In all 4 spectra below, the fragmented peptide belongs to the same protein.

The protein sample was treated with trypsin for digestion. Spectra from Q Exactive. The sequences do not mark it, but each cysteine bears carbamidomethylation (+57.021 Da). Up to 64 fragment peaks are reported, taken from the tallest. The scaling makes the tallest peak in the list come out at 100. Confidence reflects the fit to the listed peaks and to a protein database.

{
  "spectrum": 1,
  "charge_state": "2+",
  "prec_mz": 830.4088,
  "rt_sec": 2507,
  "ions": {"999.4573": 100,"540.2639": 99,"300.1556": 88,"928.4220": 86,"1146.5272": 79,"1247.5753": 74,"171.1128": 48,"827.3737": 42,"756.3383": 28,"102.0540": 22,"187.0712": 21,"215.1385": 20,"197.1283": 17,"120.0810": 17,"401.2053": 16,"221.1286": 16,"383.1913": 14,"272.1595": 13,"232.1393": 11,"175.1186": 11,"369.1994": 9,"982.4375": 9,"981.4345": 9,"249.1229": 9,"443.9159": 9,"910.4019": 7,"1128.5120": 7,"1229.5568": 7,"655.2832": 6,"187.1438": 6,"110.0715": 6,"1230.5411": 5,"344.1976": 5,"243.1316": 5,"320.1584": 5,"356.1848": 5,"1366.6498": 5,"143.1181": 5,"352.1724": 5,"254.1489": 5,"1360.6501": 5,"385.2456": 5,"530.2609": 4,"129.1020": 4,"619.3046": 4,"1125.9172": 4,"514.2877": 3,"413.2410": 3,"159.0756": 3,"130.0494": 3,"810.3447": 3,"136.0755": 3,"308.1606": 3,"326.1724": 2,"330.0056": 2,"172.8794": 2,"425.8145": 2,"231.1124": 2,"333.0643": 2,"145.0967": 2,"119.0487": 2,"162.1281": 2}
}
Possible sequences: {"LGEITFATATDGNHGR": "very high, 99%"}
Labelled peaks:
| m/z | ion |
|---|---|
| 175.12 | y1 +R |
| 232.14 | y2 +G |
| 369.20 | y3 +H |
| 540.26 | y5 +GN |
| 756.34 | y7 +TD |
| 827.37 | y8 +A |
| 928.42 | y9 +T |
| 999.46 | y10 +A |
| 1146.53 | y11 +F |
| 1247.58 | y12 +T |
| 1360.65 | y13 +I |
| 171.11 | b2 +LG |
| 300.16 | b3 +E |
| 413.24 | b4 +I |
| 514.29 | b5 +T |
| 352.17 | y3-NH3 |
| 810.34 | y8-NH3 |
| 982.44 | y10-NH3 |
| 1128.51 | y11-H2O |
| 1229.56 | y12-H2O |
| 1230.54 | y12-NH3 |
| 143.12 | a2 |
| 272.16 | a3 |
| 385.25 | a4 |
| 159.08 | int GE-CO |
| 187.07 | int GE |
| 187.14 | int IT-CO |
| 197.13 | int IT-H2O |
| 215.14 | int IT |
| 221.13 | int TF-CO |
| 231.11 | int TF-H2O |
| 243.13 | int EI |
| 249.12 | int TF |
| 320.16 | int TFA |
| 401.21 | int GEIT |
| 102.05 | E immonium |
| 110.07 | H immonium |
| 120.08 | F immonium |

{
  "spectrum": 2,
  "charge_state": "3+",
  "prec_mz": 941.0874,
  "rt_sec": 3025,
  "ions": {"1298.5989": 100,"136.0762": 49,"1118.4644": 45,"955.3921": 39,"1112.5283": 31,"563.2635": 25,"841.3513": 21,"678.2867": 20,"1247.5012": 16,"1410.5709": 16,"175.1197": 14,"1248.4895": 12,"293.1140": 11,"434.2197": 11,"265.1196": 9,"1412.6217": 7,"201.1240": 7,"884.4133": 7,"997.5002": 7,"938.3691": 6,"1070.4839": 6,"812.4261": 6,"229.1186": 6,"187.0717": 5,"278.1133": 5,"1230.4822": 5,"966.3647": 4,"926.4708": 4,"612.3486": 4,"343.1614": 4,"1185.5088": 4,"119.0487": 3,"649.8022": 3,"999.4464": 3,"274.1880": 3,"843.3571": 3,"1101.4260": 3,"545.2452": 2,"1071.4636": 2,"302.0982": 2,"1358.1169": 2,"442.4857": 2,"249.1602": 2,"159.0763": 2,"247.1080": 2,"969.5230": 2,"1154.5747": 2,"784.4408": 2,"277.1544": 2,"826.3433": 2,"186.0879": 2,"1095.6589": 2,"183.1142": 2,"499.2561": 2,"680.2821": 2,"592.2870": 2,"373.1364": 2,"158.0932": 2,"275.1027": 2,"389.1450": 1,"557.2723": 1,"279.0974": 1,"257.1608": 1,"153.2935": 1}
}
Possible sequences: {"LDNIRAENADADIYEYNYDECVR": "very high, 99%"}
Labelled peaks:
| m/z | ion |
|---|---|
| 175.12 | y1 +R |
| 274.19 | y2 +V |
| 434.22 | y3 +C |
| 563.26 | y4 +E |
| 678.29 | y5 +D |
| 841.35 | y6 +Y |
| 955.39 | y7 +N |
| 1118.46 | y8 +Y |
| 1247.50 | y9 +E |
| 1410.57 | y10 +Y |
| 229.12 | b2 +LD |
| 343.16 | b3 +N |
| 612.35 | b5 +IR |
| 812.43 | b7 +AE |
| 926.47 | b8 +N |
| 997.50 | b9 +A |
| 499.26 | b9(2+) |
| 1112.53 | b10 +D |
| 592.29 | b11(2+) +A |
| 1298.60 | b12 +D |
| 649.80 | b12(2+) |
| 158.09 | y1-NH3 |
| 257.16 | y2-NH3 |
| 545.25 | y4-H2O |
| 938.37 | y7-NH3 |
| 1101.43 | y8-NH3 |
| 1230.48 | y9-NH3 |
| 1185.51 | b20-H2O(2+) |
| 201.12 | a2 |
| 159.08 | int AD-CO |
| 186.09 | int NA |
| 187.07 | int AD |
| 249.16 | int IY-CO |
| 265.12 | int YE-CO |
| 275.10 | int YE-H2O |
| 277.15 | int IY |
| 278.11 | int YN |
| 279.10 | int YD |
| 293.11 | int YE |
| 302.10 | int DAD |
| 373.14 | int ADAD |
| 136.08 | Y immonium |

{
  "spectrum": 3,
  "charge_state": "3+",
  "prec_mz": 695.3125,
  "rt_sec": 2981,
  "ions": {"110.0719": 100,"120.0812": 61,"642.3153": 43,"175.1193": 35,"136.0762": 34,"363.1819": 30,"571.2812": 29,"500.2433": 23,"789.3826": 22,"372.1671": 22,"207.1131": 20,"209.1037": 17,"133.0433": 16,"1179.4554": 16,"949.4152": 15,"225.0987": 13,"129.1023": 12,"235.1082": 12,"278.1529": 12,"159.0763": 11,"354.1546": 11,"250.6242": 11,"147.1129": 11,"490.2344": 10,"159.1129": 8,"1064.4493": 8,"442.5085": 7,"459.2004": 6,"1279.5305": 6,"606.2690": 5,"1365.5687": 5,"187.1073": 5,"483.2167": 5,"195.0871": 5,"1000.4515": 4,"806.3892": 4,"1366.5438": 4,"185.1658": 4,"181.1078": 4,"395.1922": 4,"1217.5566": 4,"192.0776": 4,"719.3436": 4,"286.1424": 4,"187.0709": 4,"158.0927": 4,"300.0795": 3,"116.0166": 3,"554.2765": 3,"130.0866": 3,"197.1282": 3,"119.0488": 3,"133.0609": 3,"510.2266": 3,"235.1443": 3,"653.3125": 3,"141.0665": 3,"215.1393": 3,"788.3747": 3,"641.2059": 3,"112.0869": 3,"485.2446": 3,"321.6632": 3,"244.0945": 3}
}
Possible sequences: {"YAHSFLSVDDCFAAHGMR": "very high, 99%"}
Labelled peaks:
| m/z | ion |
|---|---|
| 175.12 | y1 +R |
| 363.18 | y3 +GM |
| 500.24 | y4 +H |
| 250.62 | y4(2+) |
| 571.28 | y5 +A |
| 286.14 | y5(2+) |
| 642.32 | y6 +A |
| 321.66 | y6(2+) |
| 789.38 | y7 +F |
| 395.19 | y7(2+) |
| 949.42 | y8 +C |
| 1064.45 | y9 +D |
| 1365.57 | y12 +SVD |
| 235.11 | b2 +YA |
| 372.17 | b3 +H |
| 459.20 | b4 +S |
| 606.27 | b5 +F |
| 806.39 | b7 +LS |
| 158.09 | y1-NH3 |
| 483.22 | y4-NH3 |
| 354.15 | b3-H2O |
| 788.37 | b7-H2O |
| 207.11 | a2 |
| 159.11 | int SV-CO |
| 181.11 | int AH-CO |
| 187.11 | int SV |
| 195.09 | int HG |
| 209.10 | int AH |
| 225.10 | int HS |
| 110.07 | H immonium |
| 112.09 | R-NH3 immonium |
| 120.08 | F immonium |
| 133.04 | C(cam) immonium |
| 136.08 | Y immonium |

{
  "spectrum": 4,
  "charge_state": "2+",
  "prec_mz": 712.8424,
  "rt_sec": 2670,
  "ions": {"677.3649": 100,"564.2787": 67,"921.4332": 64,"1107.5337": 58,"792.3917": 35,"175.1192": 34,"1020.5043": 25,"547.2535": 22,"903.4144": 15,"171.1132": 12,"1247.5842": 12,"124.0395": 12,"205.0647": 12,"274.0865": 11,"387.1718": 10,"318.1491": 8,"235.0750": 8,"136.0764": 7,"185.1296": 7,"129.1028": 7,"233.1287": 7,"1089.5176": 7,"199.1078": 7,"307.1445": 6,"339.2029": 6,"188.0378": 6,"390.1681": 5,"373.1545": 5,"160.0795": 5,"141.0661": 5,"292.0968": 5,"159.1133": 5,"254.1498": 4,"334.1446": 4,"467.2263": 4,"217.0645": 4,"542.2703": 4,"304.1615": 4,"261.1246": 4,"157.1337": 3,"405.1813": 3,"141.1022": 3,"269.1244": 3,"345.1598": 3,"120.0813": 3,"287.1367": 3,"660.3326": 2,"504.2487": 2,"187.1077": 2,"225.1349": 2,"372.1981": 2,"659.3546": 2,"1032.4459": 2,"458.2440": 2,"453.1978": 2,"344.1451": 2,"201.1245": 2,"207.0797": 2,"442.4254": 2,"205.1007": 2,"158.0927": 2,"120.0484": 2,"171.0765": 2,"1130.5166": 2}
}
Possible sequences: {"LGM(ox)SVEDLPYER": "very high, 99%"}
Labelled peaks:
| m/z | ion |
|---|---|
| 175.12 | y1 +R |
| 304.16 | y2 +E |
| 467.23 | y3 +Y |
| 564.28 | y4 +P |
| 677.36 | y5 +L |
| 792.39 | y6 +D |
| 921.43 | y7 +E |
| 1020.50 | y8 +V |
| 1107.53 | y9 +S |
| 171.11 | b2 +LG |
| 318.15 | b3 +M(ox) |
| 405.18 | b4 +S |
| 504.25 | b5 +V |
| 158.09 | y1-NH3 |
| 287.14 | y2-NH3 |
| 547.25 | y4-NH3 |
| 659.35 | y5-H2O |
| 660.33 | y5-NH3 |
| 903.41 | y7-H2O |
| 1089.52 | y9-H2O |
| 254.15 | b3-CH4SO |
| 387.17 | b4-H2O |
| 159.11 | int SV-CO |
| 187.11 | int SV |
| 205.06 | int GM(ox) |
| 207.08 | int M(ox)S-CO |
| 217.06 | int M(ox)S-H2O |
| 233.13 | int PY-CO |
| 235.08 | int M(ox)S |
| 261.12 | int PY |
| 274.09 | int GM(ox)S-H2O |
| 292.10 | int GM(ox)S |
| 334.14 | int M(ox)SV |
| 344.15 | int VED |
| 390.17 | int PYE |
| 136.08 | Y immonium |

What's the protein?
Diaminopropionate ammonia-lyase (ygeX, A0A0B7GRS5, Treponema phagedenis).

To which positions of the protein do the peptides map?
LGMSVEDLPYER (90-101), LGEITFATATDGNHGR (111-126), LDNIRAENADADIYEYNYDECVR (152-174), YAHSFLSVDDCFAAHGMR (308-325).

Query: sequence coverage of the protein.
69 out of 400 residues (17%).